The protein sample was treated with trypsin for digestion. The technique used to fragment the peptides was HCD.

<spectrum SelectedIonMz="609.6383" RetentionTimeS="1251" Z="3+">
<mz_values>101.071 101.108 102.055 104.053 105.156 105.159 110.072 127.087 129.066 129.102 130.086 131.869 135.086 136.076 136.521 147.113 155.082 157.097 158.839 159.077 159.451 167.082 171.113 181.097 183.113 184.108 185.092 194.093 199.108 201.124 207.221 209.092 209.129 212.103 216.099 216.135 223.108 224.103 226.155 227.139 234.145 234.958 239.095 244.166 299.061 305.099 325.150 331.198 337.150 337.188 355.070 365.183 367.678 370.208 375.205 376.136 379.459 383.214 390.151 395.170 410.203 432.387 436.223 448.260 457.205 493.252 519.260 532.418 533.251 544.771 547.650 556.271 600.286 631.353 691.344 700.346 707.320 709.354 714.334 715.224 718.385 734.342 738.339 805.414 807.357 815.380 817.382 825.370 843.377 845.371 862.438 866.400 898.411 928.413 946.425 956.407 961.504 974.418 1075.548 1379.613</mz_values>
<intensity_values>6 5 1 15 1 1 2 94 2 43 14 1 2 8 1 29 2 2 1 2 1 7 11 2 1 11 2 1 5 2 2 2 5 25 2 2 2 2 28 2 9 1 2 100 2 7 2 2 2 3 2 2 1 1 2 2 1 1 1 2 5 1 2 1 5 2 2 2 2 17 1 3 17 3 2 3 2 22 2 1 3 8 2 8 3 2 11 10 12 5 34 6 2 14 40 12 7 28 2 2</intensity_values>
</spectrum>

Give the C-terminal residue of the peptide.
It is lysine (K).

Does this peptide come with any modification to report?
Yes, it is modified: carbamidomethylation on the N-terminus.

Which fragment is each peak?
147.113: y1; 234.145: y2; 331.198: y3; 631.353: y6; 718.385: y7; 805.414: y8; 862.438: y9; 961.504: y10; 1075.548: y11; 709.354: y15^2+; 155.082: b1; 212.103: b2; 410.203: b4; 866.400: b9; 129.102: y1-H2O; 130.086: y1-NH3; 216.135: y2-H2O; 157.097: y3-H2O^2+; 700.346: y15-H2O^2+; 194.093: b2-H2O; 734.342: b8-H2O; 127.087: a1; 184.108: a2; 457.205: PSGTN internal; 556.271: PSGTNV internal; 101.108: Imm-K

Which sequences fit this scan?
1) [Carbamidomethyl]-PGPTPSGTNVGSSGRSPSK (90%)

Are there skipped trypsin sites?
The count is 1, after R15.